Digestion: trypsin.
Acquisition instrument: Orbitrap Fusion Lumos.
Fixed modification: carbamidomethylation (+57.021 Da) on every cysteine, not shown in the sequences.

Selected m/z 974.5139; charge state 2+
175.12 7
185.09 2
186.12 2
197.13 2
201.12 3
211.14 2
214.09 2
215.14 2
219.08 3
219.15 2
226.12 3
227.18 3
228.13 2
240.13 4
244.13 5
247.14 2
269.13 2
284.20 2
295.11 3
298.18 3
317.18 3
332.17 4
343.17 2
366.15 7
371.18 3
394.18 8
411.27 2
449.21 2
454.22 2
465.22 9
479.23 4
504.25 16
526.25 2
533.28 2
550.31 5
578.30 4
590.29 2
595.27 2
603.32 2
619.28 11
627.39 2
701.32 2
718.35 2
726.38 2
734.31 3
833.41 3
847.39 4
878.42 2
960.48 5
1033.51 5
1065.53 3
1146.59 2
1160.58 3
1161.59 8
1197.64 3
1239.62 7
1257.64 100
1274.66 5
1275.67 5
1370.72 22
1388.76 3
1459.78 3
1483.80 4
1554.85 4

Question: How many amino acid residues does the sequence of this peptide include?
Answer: Peptide length = 18 residues.

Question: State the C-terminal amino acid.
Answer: R (arginine).

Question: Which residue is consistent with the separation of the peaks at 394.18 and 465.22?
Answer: The distance between the peaks is 71.04, which fits the residue mass of alanine (A), 71.04.

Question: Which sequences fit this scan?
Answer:
1. VFM[+15.9949]ALLPSLLLDDSGNAR, 0.99

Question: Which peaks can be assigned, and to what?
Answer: 175.12 (y1), 504.25 (y5), 619.28 (y6), 734.31 (y7), 847.39 (y8), 960.48 (y9), 1257.64 (y12), 1370.72 (y13), 1483.80 (y14), 1554.85 (y15), 247.14 (b2), 394.18 (b3), 465.22 (b4), 578.30 (b5), 343.17 (y3-17), 627.39 (b6-64), 219.15 (a2), 550.31 (a5), 185.09 (internal-PS), 201.12 (internal-SL), 211.14 (internal-LP), 219.08 (internal-M[+15.9949]A), 227.18 (internal-LL), 295.11 (internal-FM[+15.9949]), 298.18 (internal-LPS), 332.17 (internal-M[+15.9949]AL), 366.15 (internal-FM[+15.9949]A), 479.23 (internal-FM[+15.9949]AL)

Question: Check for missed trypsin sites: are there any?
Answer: Zero.

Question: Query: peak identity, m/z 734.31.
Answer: The ion y7 accounts for m/z 734.31: the last 7 residues (DDSGNAR), charge 1+.